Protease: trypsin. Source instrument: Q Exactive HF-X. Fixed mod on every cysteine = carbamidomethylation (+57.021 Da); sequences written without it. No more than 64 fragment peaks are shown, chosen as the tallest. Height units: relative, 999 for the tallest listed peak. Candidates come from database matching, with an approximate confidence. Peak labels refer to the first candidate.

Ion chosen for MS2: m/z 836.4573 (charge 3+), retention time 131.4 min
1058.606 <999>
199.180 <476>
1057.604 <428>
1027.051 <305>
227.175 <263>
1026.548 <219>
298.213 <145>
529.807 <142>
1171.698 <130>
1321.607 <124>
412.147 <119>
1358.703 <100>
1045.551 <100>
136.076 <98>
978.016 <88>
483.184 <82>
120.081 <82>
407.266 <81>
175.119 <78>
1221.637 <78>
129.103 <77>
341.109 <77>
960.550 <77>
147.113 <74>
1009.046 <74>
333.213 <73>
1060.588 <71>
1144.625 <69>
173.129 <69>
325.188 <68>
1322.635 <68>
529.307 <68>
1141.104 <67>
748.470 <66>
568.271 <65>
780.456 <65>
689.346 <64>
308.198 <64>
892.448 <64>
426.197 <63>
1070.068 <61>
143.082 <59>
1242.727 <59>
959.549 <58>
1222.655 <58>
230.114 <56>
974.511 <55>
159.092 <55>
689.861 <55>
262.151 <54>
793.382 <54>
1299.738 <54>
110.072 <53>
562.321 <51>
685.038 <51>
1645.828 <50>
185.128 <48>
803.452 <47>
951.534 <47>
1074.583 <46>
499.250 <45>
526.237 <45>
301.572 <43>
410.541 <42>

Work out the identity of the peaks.
| m/z | ion |
|---|---|
| 147.113 | y1 +K |
| 333.213 | y3 +SV |
| 562.321 | y5 +TQ |
| 803.452 | y7 +QL |
| 959.549 | y9 +GV |
| 1074.583 | y10 +D |
| 1221.637 | y11 +F |
| 1358.703 | y12 +H |
| 1645.828 | y14 +TW |
| 978.016 | y17++ +PIV |
| 1026.548 | y18++ +P |
| 1070.068 | y19++ +S |
| 1141.104 | y21++ +AA |
| 227.175 | b2 +II |
| 298.213 | b3 +A |
| 129.103 | y1-H2O |
| 199.180 | a2 |
| 230.114 | internal AAS |
| 308.198 | internal PPI |
| 407.266 | internal PPIV |
| 110.072 | imm(H) |
| 120.081 | imm(F) |
| 159.092 | imm(W) |
| 1027.051 | y18++ 13C |

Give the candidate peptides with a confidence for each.
IIAASPPIVTWHFDGVQLTQSVK 0.99